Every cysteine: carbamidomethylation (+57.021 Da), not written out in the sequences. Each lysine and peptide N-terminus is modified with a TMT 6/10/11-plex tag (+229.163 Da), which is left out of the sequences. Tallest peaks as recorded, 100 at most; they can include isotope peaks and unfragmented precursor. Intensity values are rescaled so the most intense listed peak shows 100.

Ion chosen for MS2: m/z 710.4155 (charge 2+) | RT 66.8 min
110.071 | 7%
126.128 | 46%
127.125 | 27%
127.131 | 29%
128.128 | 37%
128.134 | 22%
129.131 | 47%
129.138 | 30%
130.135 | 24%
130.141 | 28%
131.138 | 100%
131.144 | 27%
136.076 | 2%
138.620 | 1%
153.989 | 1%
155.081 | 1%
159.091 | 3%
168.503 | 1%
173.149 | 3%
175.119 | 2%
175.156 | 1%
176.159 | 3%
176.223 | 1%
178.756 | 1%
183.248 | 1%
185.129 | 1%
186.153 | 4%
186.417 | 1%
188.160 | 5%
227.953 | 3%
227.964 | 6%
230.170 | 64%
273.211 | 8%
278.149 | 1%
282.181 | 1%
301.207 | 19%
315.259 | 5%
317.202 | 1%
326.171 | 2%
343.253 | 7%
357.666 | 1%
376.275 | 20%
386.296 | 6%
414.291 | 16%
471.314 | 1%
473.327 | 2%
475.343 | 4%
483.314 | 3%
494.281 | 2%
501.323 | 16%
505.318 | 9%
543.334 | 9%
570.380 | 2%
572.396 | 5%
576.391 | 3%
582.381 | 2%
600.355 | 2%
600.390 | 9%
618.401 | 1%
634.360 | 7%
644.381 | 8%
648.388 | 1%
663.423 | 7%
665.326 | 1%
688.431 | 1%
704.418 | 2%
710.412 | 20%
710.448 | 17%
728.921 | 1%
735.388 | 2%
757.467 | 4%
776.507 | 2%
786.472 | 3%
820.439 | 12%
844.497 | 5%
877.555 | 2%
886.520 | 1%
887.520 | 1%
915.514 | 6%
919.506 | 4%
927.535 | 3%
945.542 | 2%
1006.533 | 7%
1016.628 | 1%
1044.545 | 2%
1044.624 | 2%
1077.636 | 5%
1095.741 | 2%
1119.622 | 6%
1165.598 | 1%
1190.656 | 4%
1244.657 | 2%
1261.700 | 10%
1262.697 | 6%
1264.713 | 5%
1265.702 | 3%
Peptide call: AISVWEEK
Confidence: 0.99
Modified residues: only the fixed ones; Chemical formula: C60[13C]8H108N12[15N]2O18; Theoretical neutral mass: 1418.8175 Da; Mass error: -0.7 ppm; Matched intensity: 78%; Bond coverage: 7 of 7; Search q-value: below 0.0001; Source protein: Mitochondrial transcription factor A, isoform B (TFAM, Q86BR8); Residues the ladder does not order: none
Annotation:
376.275 y1
505.318 y2
634.360 y3
820.439 y4
919.506 y5
1006.533 y6
1119.622 y7
301.207 b1
414.291 b2
501.323 b3
600.390 b4
786.472 b5
915.514 b6
1044.545 b7
483.314 b3-H2O
582.381 b4-H2O
273.211 a1
386.296 a2
473.327 a3
572.396 a4
887.520 a6
710.412 p²⁺
159.091 imm(W)
230.170 cleaved tag
126.128 reporter
127.125 reporter
127.131 reporter
128.128 reporter
128.134 reporter
129.131 reporter
129.138 reporter
130.135 reporter
130.141 reporter
131.138 reporter
131.144 reporter

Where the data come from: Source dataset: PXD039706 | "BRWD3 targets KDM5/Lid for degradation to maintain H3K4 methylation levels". Species: Drosophila melanogaster. Sample conditions: material: embryos; time: 18-24 h after egg laying; extract: anti-HA immunoprecipitation; mixed conditions: BRWD3-HA IP and Oregon-R control IP, 3 replicates each. Enzyme: trypsin. Peptides were fragmented with HCD and the spectra were recorded on Orbitrap Fusion.